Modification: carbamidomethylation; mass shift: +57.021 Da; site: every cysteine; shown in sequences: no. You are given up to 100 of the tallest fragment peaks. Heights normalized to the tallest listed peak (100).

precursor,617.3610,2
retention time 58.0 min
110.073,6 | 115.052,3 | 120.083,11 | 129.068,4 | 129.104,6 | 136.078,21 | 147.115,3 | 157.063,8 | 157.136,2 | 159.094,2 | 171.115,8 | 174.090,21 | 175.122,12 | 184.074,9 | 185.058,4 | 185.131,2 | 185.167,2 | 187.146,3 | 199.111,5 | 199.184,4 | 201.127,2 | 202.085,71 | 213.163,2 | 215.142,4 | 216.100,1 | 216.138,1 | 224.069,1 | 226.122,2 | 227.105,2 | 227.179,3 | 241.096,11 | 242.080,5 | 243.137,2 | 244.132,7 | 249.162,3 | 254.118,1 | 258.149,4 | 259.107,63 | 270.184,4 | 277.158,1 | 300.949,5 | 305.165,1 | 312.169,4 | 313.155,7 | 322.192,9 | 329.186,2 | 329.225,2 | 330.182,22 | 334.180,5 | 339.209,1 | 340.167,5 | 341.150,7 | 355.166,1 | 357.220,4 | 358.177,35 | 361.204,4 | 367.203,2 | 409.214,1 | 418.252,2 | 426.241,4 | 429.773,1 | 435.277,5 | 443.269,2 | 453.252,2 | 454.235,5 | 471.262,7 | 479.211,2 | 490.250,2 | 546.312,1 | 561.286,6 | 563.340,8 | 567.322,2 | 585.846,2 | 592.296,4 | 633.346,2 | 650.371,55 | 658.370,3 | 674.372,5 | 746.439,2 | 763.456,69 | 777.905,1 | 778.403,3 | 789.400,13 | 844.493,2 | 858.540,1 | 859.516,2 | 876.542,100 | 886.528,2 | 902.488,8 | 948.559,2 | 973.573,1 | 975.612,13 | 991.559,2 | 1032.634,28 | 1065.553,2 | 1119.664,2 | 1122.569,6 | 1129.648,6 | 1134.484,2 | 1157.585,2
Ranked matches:
  NSGVILSQLFR 95%
  NSGVILSQIFR 5%
Modifications: none
Precursor mass error: +16.0 ppm
Matched intensity: 75%
Bonds covered: 10 of 10
Precursor neutral mass: 1232.707 Da
Residues whose order the peaks leave open: none
Annotated peaks, assuming the first: 120.083 imm. F | 174.090 a2+ | 175.122 y1+ | 184.074 b2-H2O+ | 185.058 b2-NH3+ | 185.167 int VI-CO | 199.184 int IL-CO | 201.127 int LS | 202.085 b2+ | 213.163 int VI | 216.100 int SQ | 226.122 int SGV-H2O | 227.179 int IL | 241.096 b3-H2O+ | 242.080 b3-NH3+ | 244.132 int SGV | 259.107 b3+ | 270.184 int GVI | 305.165 y2-NH3+ | 322.192 y2+ | 329.186 int LSQ | 330.182 a4+ | 340.167 b4-H2O+ | 341.150 b4-NH3+ | 357.220 int SGVI | 358.177 b4+ | 418.252 y3-NH3+ | 429.773 y7-H2O++ | 435.277 y3+ | 443.269 a5+ | 453.252 b5-H2O+ | 454.235 b5-NH3+ | 471.262 b5+ | 546.312 y4-NH3+ | 563.340 y4+ | 567.322 b6-NH3+ | 633.346 y5-NH3+ | 650.371 y5+ | 763.456 y6+ | 859.516 y7-NH3+ | 876.542 y7+ | 975.612 y8+ | 1032.634 y9+ | 1119.664 y10+

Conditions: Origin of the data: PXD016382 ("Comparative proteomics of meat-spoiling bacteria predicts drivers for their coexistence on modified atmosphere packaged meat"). Recorded for this sample: material: bacterial cells; medium: meat simulation medium; time: exponential growth phase. Digestion of the proteins employed trypsin. Mass spectrometer: Q Exactive HF-X. Fragmentation method: HCD.